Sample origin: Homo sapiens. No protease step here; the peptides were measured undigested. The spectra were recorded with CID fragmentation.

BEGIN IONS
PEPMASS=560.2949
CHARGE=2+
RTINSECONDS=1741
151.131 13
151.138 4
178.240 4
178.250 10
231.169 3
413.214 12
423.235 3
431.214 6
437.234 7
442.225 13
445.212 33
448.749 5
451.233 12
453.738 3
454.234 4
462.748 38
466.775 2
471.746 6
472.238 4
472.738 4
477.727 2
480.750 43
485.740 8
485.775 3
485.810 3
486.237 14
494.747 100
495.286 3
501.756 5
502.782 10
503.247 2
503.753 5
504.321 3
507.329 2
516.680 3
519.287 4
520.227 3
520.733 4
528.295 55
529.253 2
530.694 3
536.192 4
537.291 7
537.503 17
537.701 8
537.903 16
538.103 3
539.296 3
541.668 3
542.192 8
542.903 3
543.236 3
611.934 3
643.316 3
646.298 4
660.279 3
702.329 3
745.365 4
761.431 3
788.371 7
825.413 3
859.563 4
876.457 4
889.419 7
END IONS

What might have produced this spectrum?
DKDRQM(+15.99)VVL (confidence 99%)

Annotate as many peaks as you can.
231.169 = y2+ | 445.212 = b7++ | 485.740 = b8-H2O++ | 486.237 = b8-NH3++ | 494.747 = b8++ | 502.782 = y8++ | 528.295 = precursor-CH4SO++ | 643.316 = b5+ | 761.431 = y6+ | 876.457 = y7+ | 889.419 = b7+

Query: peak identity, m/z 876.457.
For m/z 876.457, the assignment is y7+: the last 7 residues (DRQMVVL), charge 1+.